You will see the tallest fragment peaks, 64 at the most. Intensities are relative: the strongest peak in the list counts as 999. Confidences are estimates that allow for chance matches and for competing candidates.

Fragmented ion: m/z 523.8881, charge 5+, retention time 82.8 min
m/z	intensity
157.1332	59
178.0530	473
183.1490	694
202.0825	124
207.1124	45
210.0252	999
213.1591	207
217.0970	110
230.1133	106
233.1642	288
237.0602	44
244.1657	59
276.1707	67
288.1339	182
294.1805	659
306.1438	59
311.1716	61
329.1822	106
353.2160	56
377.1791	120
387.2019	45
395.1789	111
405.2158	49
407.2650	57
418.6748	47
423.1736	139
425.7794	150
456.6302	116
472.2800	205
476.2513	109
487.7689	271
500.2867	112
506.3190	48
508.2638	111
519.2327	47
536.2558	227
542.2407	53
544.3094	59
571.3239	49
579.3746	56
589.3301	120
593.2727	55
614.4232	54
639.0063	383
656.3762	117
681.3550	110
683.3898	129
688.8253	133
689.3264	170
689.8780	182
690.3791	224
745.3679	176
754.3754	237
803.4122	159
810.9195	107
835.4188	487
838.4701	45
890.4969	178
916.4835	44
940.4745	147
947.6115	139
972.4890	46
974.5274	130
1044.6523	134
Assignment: VIFSAALGGNGHIGPIHHDTTLIFK (high)
Molecular formula: C121H187N33O32
Calculated mass: 2614.4020 Da
Error: +0.8 ppm
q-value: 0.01
Peak annotations: {"294.18": "y2", "407.27": "y3", "974.53": "y8", "487.77": "y8(2+)", "689.88": "y12(2+)", "213.16": "b2", "589.33": "b6", "276.17": "y2-H2O", "353.22": "y6-NH3(2+)", "681.36": "y12-NH3(2+)", "500.29": "b5-H2O", "571.32": "b6-H2O", "690.38": "y12(2+) iso1"}

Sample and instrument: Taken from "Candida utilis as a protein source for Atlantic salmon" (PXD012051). Species: Salmo salar. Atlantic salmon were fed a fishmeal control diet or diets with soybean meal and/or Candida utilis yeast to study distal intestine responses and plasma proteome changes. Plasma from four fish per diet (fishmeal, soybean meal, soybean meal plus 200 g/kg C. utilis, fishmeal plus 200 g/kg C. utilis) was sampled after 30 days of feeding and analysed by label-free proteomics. Experimental condition: material: blood plasma. Digestion: trypsin. Analysis was carried out on Q Exactive.